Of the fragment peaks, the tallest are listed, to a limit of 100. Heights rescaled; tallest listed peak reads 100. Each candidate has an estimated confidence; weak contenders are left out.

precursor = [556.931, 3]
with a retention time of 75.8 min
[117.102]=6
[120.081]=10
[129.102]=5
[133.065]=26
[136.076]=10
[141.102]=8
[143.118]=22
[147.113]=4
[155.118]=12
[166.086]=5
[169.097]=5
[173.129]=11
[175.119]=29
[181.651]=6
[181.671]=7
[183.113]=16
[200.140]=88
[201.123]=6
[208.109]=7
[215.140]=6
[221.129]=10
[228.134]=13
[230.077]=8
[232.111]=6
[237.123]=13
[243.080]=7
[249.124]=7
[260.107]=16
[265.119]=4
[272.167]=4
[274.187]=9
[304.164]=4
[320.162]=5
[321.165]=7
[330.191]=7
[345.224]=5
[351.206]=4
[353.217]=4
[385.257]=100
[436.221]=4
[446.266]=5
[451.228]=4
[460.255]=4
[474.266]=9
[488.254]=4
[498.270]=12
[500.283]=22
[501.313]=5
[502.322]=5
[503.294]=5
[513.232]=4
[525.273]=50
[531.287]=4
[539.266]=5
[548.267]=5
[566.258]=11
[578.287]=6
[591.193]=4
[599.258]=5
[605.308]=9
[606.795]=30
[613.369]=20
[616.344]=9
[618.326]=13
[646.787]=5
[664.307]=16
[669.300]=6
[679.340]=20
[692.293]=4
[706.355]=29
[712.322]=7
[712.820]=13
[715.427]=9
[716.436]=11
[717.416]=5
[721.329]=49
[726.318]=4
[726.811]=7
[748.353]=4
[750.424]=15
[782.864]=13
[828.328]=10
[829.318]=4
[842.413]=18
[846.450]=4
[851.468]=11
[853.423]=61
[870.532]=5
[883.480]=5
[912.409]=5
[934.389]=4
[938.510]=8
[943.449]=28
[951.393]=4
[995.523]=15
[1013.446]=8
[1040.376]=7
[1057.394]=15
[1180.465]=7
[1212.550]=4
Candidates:
1. NINDGC(+57.02)GSTHLDPLR, 99%
Molecular formula: C67H109N23O25S
Calculated mass: 1667.7686 Da
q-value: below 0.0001
Source protein: Phosphoglucosamine mutase (glmM, P9WN41)
Position in protein: 214-228
Residues the ladder does not order: N1-I2, P13-L14
Peaks accounted for: [(175.12, "y1"), (385.26, "y3"), (500.28, "y4"), (613.37, "y5"), (750.42, "y6"), (851.47, "y7"), (938.51, "y8"), (995.52, "y9"), (498.27, "y9²⁺"), (578.29, "y10²⁺"), (606.80, "y11²⁺"), (664.31, "y12²⁺"), (721.33, "y13²⁺"), (228.13, "b2"), (712.32, "y13-H2O²⁺"), (712.82, "y13-NH3²⁺"), (200.14, "a2")]
Another precursor seems to contribute: VC(+57.02)FTMAEVR (2+), giving b2 260.11, y2 274.19, y4 474.27, y5 605.31, y6 706.36, y7 853.42

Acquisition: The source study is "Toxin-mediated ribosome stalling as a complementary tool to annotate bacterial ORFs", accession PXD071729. Sample species: Mycobacterium tuberculosis H37Rv. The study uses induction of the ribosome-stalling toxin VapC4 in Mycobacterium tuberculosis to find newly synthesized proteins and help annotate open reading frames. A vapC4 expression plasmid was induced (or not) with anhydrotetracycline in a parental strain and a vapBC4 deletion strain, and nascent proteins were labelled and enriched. The digestion used trypsin. Run on Orbitrap Eclipse.